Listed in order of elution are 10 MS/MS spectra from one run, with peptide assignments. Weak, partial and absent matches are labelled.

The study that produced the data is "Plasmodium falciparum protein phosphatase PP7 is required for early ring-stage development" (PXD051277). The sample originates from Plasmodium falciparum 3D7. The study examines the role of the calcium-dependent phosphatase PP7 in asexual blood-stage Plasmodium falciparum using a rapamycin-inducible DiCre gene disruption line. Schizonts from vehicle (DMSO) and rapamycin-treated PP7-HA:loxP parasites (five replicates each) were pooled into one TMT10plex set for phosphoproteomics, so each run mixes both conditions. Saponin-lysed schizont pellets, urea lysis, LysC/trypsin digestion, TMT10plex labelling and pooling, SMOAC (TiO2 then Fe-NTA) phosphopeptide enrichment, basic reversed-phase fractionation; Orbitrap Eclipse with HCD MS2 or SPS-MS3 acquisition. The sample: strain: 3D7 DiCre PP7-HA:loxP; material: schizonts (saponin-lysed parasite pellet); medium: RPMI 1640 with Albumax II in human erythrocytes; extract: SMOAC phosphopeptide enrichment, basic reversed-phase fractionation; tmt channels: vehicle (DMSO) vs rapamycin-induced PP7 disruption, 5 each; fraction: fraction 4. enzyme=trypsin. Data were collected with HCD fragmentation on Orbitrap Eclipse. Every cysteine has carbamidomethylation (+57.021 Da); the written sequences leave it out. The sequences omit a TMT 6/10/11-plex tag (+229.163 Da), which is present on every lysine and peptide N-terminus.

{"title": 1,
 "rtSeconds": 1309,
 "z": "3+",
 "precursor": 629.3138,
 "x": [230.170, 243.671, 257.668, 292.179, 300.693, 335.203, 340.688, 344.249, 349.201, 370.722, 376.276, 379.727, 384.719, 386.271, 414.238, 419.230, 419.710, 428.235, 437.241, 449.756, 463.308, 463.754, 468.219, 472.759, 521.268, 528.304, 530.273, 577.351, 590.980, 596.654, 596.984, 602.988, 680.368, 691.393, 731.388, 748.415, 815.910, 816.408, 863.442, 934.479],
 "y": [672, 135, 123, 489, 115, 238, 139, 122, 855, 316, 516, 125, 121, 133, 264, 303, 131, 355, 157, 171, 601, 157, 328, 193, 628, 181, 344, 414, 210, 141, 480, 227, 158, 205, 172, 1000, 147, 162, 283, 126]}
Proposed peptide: RQS[Phospho]NASANGNNSK
Assignment confidence: 0.99
Peak identities:
230.170: tag ion
257.668: b2++
292.179: b3-H3PO4++
349.201: b4-H3PO4++
376.276: y1
384.719: b5-H3PO4++
386.271: b1
428.235: b6-H3PO4++
463.308: y2
463.754: b7-H3PO4++
468.219: b6-H2O++
577.351: y3
596.654: p-H3PO4+++
691.393: y4
731.388: y5-NH3
748.415: y5

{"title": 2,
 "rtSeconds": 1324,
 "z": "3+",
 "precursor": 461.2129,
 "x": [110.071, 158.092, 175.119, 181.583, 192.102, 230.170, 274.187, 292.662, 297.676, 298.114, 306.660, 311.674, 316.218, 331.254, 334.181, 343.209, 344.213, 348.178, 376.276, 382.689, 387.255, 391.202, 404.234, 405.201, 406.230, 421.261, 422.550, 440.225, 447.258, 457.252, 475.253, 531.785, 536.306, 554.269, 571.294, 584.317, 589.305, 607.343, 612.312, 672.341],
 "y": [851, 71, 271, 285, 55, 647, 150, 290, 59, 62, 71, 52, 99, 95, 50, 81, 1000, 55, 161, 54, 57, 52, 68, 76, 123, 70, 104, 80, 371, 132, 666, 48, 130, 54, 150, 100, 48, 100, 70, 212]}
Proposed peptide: NMHTNNS[Phospho]VR
Assignment confidence: 0.99
Peak identities:
110.071: Imm-H
158.092: y1-NH3
175.119: y1
230.170: tag ion
274.187: y2
306.660: b3++
316.218: a1
343.209: y3-H3PO4
344.213: b1
348.178: b4-H2O++
405.201: b5-H2O++
447.258: a2
475.253: b2
571.294: y5-H3PO4
584.317: a3
612.312: b3
672.341: y6-H3PO4

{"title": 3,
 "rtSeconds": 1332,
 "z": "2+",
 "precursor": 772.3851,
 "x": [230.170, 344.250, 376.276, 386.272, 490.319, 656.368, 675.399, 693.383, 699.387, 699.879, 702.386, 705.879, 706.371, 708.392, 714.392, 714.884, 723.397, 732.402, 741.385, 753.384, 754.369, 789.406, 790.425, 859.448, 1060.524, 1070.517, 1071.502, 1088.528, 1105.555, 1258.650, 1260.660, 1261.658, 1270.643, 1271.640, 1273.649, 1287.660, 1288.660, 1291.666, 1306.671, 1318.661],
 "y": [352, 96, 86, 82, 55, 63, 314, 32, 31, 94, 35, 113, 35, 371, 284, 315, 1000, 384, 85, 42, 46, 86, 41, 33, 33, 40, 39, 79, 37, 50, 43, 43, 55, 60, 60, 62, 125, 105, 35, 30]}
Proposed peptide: RNSS[Phospho]DGQNK
Assignment confidence: 0.85
Lower-ranked matches: RNS[Phospho]SDGQNK 0.10
Too few site-determining ions to place the modification firmly.
Peak identities, taking the likeliest candidate:
230.170: tag ion
376.276: y1
386.272: b1
490.319: y2
656.368: b4-H3PO4
675.399: y4
723.397: p-H3PO4++
790.425: y5
859.448: y6-H3PO4
1060.524: y8-H3PO4
1070.517: b8-H3PO4

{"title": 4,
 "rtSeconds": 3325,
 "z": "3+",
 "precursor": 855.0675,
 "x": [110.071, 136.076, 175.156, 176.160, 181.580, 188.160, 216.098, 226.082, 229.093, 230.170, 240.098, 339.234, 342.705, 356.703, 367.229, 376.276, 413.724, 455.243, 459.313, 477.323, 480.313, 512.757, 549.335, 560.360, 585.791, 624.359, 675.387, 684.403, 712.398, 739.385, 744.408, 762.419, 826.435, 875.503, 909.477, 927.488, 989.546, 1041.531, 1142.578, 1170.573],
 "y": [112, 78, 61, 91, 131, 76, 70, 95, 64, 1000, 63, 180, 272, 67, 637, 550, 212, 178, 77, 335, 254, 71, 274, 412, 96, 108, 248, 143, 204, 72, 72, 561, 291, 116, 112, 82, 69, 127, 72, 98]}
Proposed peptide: HIS[Phospho]YNTNEQNNLSDM[Oxidation]TK
Assignment confidence: 0.99
Peak identities:
110.071: Imm-H
136.076: Imm-Y
216.098: int. NT
229.093: int. NN
230.170: tag ion
339.234: a1
356.703: b4-H3PO4++
367.229: b1
376.276: y1
413.724: b5-H3PO4++
459.313: y2-H2O
477.323: y2
480.313: b2
549.335: b3-H3PO4
560.360: y3-CH4SO
585.791: b8-H3PO4++
624.359: y3
675.387: y4-CH4SO
712.398: b4-H3PO4
739.385: y4
762.419: y5-CH4SO
826.435: b5-H3PO4
875.503: y6-CH4SO
927.488: b6-H3PO4
989.546: y7-CH4SO
1041.531: b7-H3PO4
1170.573: b8-H3PO4

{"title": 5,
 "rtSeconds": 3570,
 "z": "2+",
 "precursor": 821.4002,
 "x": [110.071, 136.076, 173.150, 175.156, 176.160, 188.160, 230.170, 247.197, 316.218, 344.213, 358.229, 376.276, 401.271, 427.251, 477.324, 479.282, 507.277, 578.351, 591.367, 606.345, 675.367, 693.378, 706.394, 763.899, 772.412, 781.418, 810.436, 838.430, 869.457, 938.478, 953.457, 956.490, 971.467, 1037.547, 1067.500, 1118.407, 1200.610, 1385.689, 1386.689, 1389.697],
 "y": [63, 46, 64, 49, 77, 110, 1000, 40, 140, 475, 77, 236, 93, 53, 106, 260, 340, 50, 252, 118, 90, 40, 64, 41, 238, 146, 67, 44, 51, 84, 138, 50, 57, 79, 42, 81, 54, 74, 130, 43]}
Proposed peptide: NYVS[Phospho]YDNTK
Assignment confidence: 0.99
Peak identities:
136.076: Imm-Y
230.170: tag ion
316.218: a1
344.213: b1
376.276: y1
477.324: y2
479.282: a2
507.277: b2
578.351: a3
591.367: y3
606.345: b3
675.367: b4-H3PO4
706.394: y4
772.412: p-H3PO4++
838.430: b5-H3PO4
869.457: y5
938.478: y6-H3PO4
953.457: b6-H3PO4
1037.547: y7-H3PO4
1067.500: b7-H3PO4
1200.610: y8-H3PO4

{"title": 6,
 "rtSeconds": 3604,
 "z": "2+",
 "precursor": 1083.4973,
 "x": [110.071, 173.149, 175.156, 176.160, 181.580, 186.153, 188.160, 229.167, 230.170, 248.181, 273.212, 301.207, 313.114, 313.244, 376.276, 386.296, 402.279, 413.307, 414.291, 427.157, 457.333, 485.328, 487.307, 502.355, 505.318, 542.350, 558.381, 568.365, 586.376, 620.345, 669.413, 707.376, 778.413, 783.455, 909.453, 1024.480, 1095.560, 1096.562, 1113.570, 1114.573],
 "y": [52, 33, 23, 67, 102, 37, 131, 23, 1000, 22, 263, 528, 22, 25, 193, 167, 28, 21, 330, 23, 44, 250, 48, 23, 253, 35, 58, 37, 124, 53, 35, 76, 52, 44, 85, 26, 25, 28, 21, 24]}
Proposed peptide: ALATM[Oxidation]NS[Phospho]QDMASDEK
Assignment confidence: 0.95
Peak identities:
230.170: tag ion
273.212: a1
301.207: b1
376.276: y1
386.296: a2
414.291: b2
457.333: a3
485.328: b3
487.307: y2-H2O
505.318: y2
558.381: a4
568.365: b4-H2O
586.376: b4
620.345: y3
669.413: b5-CH4SO
707.376: y4
778.413: y5
783.455: b6-CH4SO
909.453: y6
1024.480: y7

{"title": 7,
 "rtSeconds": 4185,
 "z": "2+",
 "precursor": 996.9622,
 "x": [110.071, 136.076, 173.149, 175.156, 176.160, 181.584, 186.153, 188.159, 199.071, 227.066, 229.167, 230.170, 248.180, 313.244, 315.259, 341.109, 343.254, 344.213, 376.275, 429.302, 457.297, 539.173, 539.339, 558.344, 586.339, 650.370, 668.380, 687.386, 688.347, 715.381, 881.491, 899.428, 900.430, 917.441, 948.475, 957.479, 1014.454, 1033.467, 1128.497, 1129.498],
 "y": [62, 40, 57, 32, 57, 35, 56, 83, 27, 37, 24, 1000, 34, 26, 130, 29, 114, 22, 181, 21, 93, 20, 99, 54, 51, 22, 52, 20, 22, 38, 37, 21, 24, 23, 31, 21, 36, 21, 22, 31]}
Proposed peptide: INEES[Phospho]DDNVEYK
Assignment confidence: 0.99
Peak identities:
136.076: Imm-Y
230.170: tag ion
315.259: a1
343.254: b1
376.275: y1
429.302: a2
457.297: b2
539.339: y2
558.344: a3
586.339: b3
650.370: y3-H2O
668.380: y3
687.386: a4
715.381: b4
881.491: y5
899.428: b6-H3PO4
900.430: b6-H3PO4 M+1
1014.454: b7-H3PO4
1128.497: b8-H3PO4

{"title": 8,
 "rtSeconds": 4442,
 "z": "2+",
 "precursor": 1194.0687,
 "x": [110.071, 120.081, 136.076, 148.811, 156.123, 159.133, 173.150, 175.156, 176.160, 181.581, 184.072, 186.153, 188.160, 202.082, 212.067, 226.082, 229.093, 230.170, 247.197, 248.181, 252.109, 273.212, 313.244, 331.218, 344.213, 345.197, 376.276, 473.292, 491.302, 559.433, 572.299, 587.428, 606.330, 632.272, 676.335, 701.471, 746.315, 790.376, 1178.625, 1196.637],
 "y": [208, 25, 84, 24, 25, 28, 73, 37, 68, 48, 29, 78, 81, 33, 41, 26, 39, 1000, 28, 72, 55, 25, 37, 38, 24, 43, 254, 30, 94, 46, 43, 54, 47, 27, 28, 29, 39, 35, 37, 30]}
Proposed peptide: KNSEYDLY[Phospho]DDDDK
Assignment confidence: 0.40
Lower-ranked matches: KNSEY[Phospho]DLYDDDDK 0.35; KNS[Phospho]EYDLYDDDDK 0.15
Too few site-determining ions to place the modification firmly.
Peak identities, taking the likeliest candidate:
136.076: Imm-Y
230.170: tag ion
376.276: y1
473.292: y2-H2O
491.302: y2
559.433: a1
587.428: b1
606.330: y3
701.471: b2

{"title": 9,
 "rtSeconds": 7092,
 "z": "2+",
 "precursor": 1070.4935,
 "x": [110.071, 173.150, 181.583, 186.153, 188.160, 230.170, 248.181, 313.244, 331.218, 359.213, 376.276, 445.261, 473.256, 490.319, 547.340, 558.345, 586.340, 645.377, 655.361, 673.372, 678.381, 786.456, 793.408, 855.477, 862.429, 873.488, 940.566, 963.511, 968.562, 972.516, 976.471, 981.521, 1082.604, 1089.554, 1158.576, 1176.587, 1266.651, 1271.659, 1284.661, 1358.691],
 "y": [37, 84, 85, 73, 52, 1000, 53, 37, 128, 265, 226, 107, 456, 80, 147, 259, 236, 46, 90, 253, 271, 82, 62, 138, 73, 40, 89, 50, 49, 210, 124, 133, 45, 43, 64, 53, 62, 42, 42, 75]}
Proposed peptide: ENISLS[Phospho]INS[Phospho]DMGNK
Assignment confidence: 0.98
Peak identities:
230.170: tag ion
331.218: a1
359.213: b1
376.276: y1
445.261: a2
473.256: b2
490.319: y2
547.340: y3
558.345: a3
586.340: b3
645.377: a4
655.361: b4-H2O
673.372: b4
678.381: y4
786.456: b5
793.408: y5
855.477: b6-H3PO4
862.429: y6-H3PO4
968.562: b7-H3PO4
976.471: y7-H3PO4
1082.604: b8-H3PO4
1089.554: y8-H3PO4

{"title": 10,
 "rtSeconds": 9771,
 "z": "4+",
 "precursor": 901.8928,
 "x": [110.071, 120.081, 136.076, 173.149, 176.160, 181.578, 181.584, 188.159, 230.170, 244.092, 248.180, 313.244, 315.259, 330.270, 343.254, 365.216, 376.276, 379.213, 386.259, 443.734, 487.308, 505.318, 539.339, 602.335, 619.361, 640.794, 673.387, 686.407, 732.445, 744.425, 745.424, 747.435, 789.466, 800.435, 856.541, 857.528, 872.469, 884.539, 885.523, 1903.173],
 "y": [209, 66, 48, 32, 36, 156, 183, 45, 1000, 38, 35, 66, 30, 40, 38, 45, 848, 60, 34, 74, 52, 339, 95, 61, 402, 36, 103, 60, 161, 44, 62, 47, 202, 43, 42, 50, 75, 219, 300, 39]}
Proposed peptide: IYNHEY[Phospho]DDFDEDEHASTNDLGEFYK
Assignment confidence: 0.45
Lower-ranked matches: IYNHEYDDFDEDEHAS[Phospho]TNDLGEFYK 0.30; IYNHEYDDFDEDEHAST[Phospho]NDLGEFYK 0.15
Too few site-determining ions to place the modification firmly.
Peak identities, taking the likeliest candidate:
110.071: Imm-H
120.081: Imm-F
136.076: Imm-Y
230.170: tag ion
315.259: a1
343.254: b1
376.276: y1
379.213: b4++
443.734: b5++
539.339: y2
686.407: y3
872.469: y5